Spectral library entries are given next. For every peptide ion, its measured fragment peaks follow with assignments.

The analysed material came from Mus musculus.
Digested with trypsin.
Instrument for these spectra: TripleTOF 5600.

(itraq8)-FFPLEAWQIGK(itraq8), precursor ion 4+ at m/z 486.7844
130.065;28
136.080;9
141.101;13
143.105;18
145.097;10
145.110;13
147.108;8
153.110;10
159.091;40 W immonium
160.086;10
163.103;9
170.061;8
183.150;30
187.102;9
201.182;30
203.183;10
211.153;16
215.130;10
219.196;23
243.138;13
290.151;10
304.227;8
305.211;20 whole tag
314.181;5
315.178;9
340.198;14
341.179;5
358.218;5
383.206;9
402.266;5
411.221;16 int. PLEA
418.301;7
424.282;21 a1
424.302;11
451.270;8
451.316;16 y1
452.284;100 b1
461.293;5
468.238;7
507.326;8
508.336;52 y2
515.224;5 int. EAWQ
530.339;4
553.313;5
570.344;5
571.354;16 a2
599.324;9
599.351;45 b2
599.380;8
621.430;18 y3
697.396;8
725.374;14
731.449;3
732.466;3 y4-NH3
733.470;4
781.500;3
794.489;3
809.487;6 b4
891.550;7
893.568;2
910.535;3 a5
935.573;9 y5
938.516;14 b5
948.543;3
981.569;3 a6
1009.560;10 b6
1017.750;4
1195.667;3 b7
Certainty: 0.99

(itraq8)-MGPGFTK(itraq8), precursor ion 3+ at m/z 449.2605
103.053;6
104.055;5 M immonium
110.070;6
127.086;12
129.101;5
130.086;4
139.086;4
141.094;14
142.072;3
143.100;24
145.097;5
145.107;18
147.109;12
149.117;4
155.082;20
158.081;15
159.096;3
159.106;9
160.088;44
161.110;13
162.095;21
163.109;5
165.120;3
166.102;4
167.112;3
170.119;17
172.126;6
174.132;6
175.119;4
176.105;5
177.110;3
186.089;3
187.127;3
188.148;5
201.183;51
202.135;3
203.184;24
205.191;8
212.103;14 int. GPG
219.193;33
221.194;14
223.202;5
227.175;4
229.132;3
233.137;3
274.158;3
275.083;3
302.146;3
303.194;5
304.228;7
305.208;16
305.210;25 whole tag
315.175;3
316.171;3
323.219;8
331.174;7
334.181;3
408.255;19 a1
424.225;3
434.239;4
436.233;12
436.252;67 b1
440.281;5
441.253;4
451.315;51 y1
461.230;3
465.276;7 a2
491.309;3
492.271;3
493.271;100 b2
494.294;4
508.333;3
520.266;3
528.427;3
552.360;41 y2
562.351;4
590.312;3
590.334;3 b3
619.351;9 a4
628.429;3
628.453;3
647.328;16
647.352;36 b4
647.383;4
653.392;3
699.400;3
699.440;4 y3
728.448;5
728.467;5
738.435;6 y4-H2O
738.473;3
739.417;3 y4-NH3
740.490;3
756.430;5
756.456;5 y4
756.475;3
766.409;10
794.443;3
795.409;3
897.434;5
Certainty: 0.99

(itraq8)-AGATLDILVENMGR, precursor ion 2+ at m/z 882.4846
141.093;9
143.106;8
145.104;14
147.109;12
159.088;6
160.086;8
169.099;4
171.062;8
175.118;19 y1
201.183;22
203.185;13
219.193;15
221.195;6
246.155;6
255.089;5
257.096;4
286.140;5
305.199;6
305.213;11 whole tag
330.169;5
376.246;38 b1
376.261;10
387.178;5
418.293;8
433.269;18 b2
451.312;9
460.205;7
475.314;5
476.310;7 a3
477.223;18 y4
504.305;17 b3
522.357;7
525.293;5
587.343;7 b4-H2O
598.256;5
605.339;4
606.262;13 y5
622.377;7
674.384;5
686.403;8
690.436;5
700.444;6
705.326;4 y6
705.356;6
706.457;4
735.469;8
741.385;5
800.431;6
801.465;4
818.415;4 y7
818.445;9
833.463;25 b6
833.489;9
873.484;7 parent-H2O^2
873.516;5
929.534;5
931.505;50 y8
932.486;7
932.520;8
946.534;8 b7
946.569;6
1002.517;6
1017.539;7
1029.517;4 y9-NH3
1046.508;7
1046.539;5 y9
1046.570;5
1047.551;11
1059.627;6 b8
1059.652;8
1073.545;5
1077.592;6
1102.550;5
1159.582;7
1159.629;10 y10
1230.677;5
1260.625;8
1260.667;14 y11
1260.700;7
1287.742;6 b10
1331.659;4
1331.710;11 y12
1358.604;7
1388.710;48 y13
1388.761;17
1389.675;4
1401.782;4 b11
1415.754;7
1441.743;9
1459.644;11
1459.684;14
1459.700;18
1459.754;100
1459.792;38
1459.809;25
1459.842;15
1461.746;5
1763.756;10
1848.057;7
2641.394;5
Certainty: 0.99

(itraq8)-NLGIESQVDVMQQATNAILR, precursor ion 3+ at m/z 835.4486
104.053;9 M immonium
129.067;7
141.097;9
143.100;15
145.103;12
147.108;11
158.095;7 y1-NH3
159.100;8
160.085;7
171.053;8
175.117;35 y1
183.112;7
201.181;15
203.184;9
215.101;11 int. VD
216.100;22 int. SQ
219.195;12
240.094;8
255.084;7
255.147;12
257.124;9 int. QQ
260.105;12 int. MQ
271.176;9 y2-NH3
272.172;11
287.135;12 int. ATN
288.207;17 y2
300.148;8
305.203;7
305.216;9
309.120;9
345.142;7 int. ESQ
348.158;7
358.173;15 int. ATNA
380.164;8
418.251;7
419.253;70 b1
430.186;9
456.287;12
469.198;12
472.311;7
472.333;11 y4
504.346;13 a2
520.273;16
520.296;7
532.336;26 b2
569.343;7 y5-NH3
572.334;13 b3-NH3
586.362;20 y5
588.368;9
589.352;100 b3
589.374;15
597.253;8
628.316;7
667.353;10
674.438;17
674.460;12
687.418;52 y6
702.440;65 b4
702.462;25
703.423;7
732.405;7
740.442;11 y7-H2O
758.448;54 y7
758.485;19
803.445;10
814.446;7 b5-NH3
831.482;54 b5
868.500;12 y8-H2O
869.478;12 y8-NH3
886.512;65 y8
887.493;8
918.504;12
918.530;11 b6
938.463;12
979.529;7
997.517;11
997.538;14 y9-NH3
997.565;14
1003.521;7
1014.570;84 y9
1028.581;8 b7-H2O
1046.570;37 b7
1046.613;10
1128.599;13 b8-NH3
1145.596;40
1145.621;29 y10
1145.651;26 b8
1150.586;29
1243.650;19 b9-NH3
1260.677;47 b9
1261.656;16
1342.685;9 y12-NH3
1359.690;24
1359.717;29 y12
1359.764;15 b10
1365.657;20
1365.696;19
1458.797;7 y13
1490.764;10 b11
1669.858;49
Certainty: 0.99